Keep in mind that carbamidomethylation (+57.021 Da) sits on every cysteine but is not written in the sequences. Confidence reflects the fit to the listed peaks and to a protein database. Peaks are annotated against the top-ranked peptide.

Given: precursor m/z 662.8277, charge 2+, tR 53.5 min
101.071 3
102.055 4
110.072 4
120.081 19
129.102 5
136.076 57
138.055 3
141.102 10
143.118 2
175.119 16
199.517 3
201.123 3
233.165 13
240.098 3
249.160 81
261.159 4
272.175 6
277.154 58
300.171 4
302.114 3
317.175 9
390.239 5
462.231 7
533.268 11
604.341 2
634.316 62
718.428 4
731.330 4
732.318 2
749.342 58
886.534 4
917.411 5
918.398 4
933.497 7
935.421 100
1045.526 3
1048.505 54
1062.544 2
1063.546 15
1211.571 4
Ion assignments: 175.119 y1 | 462.231 y4 | 533.268 y5 | 634.316 y6 | 749.342 y7 | 935.421 y8 | 1048.505 y9 | 1211.571 y10 | 277.154 b2 | 390.239 b3 | 731.330 y7-18 | 732.318 y7-17 | 917.411 y8-18 | 918.398 y8-17 | 249.160 a2 | 272.175 internal IW-28 | 300.171 internal IW | 302.114 internal WD | 102.055 imm(E) | 136.076 imm(Y)
Proposed sequence: LYIWDTAGTER
Confidence: confident, 99%
Modifications: none; Chemical formula: C60H89N15O19; Error: -3.8 ppm; Matched intensity: 82%; Bonds covered: 8 of 10; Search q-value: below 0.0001; Measured neutral mass: 1323.641 Da; Order not shown by the fragments: G8-E10

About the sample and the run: The origin of the sample is Schistosoma mansoni. Experimental condition: material: esophageal fragment; time: adult, 45 days after mouse infection. Cleaved with trypsin.